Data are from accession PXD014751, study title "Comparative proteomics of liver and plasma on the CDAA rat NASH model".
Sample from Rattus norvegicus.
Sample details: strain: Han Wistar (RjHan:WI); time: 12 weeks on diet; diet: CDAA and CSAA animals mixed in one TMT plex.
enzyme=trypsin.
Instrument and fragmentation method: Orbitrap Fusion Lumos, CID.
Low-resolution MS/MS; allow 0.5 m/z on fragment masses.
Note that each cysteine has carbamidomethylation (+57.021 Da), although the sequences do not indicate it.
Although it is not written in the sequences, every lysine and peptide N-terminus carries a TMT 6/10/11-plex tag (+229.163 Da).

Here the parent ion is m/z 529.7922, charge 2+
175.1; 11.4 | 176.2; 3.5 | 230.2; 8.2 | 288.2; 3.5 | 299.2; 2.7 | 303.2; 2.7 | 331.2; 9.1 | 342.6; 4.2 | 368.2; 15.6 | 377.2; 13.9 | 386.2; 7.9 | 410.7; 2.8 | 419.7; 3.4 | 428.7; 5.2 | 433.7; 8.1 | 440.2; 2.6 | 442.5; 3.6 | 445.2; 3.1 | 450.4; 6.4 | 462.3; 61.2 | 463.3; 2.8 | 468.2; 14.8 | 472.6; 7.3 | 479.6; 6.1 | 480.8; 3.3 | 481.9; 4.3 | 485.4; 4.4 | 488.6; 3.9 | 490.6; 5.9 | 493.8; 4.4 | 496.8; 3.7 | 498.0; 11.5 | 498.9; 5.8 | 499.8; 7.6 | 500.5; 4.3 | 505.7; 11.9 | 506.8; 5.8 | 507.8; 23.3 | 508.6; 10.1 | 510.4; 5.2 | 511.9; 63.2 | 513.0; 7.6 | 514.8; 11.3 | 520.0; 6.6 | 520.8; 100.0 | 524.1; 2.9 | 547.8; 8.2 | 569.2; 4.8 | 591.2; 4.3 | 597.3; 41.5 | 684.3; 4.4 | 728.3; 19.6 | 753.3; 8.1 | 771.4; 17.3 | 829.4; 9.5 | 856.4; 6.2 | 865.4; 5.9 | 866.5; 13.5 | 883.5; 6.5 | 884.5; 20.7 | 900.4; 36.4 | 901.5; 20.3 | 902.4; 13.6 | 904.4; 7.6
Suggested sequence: THESSIR
Confidence: confident
Modified residues: only the fixed ones | Elemental formula: C41[13C]4H76N13[15N]O15 | Monoisotopic mass: 1057.5719 Da | Cleavages seen: 6 of 6 | Protein match: Fibrinogen gamma chain (Fgg, P02680) | Position in protein: 128-134 | Organism: Rattus norvegicus | Precursor neutral mass: 1057.570 Da | Peptide ends: one end was not made by the enzyme
Explained peaks:
mz,ion
175.1,y(1)
288.2,y(2)
303.2,a(1)
331.2,b(1)
440.2,a(2)
445.2,y(4)-NH3
462.3,y(4)
463.3,y(4) isotope
468.2,b(2)
520.8,precursor-H2O^2
569.2,a(3)
591.2,y(5)
597.3,b(3)
684.3,b(4)
728.3,y(6)
753.3,b(5)-H2O
771.4,b(5)
856.4,a(6)
866.5,b(6)-H2O
884.5,b(6)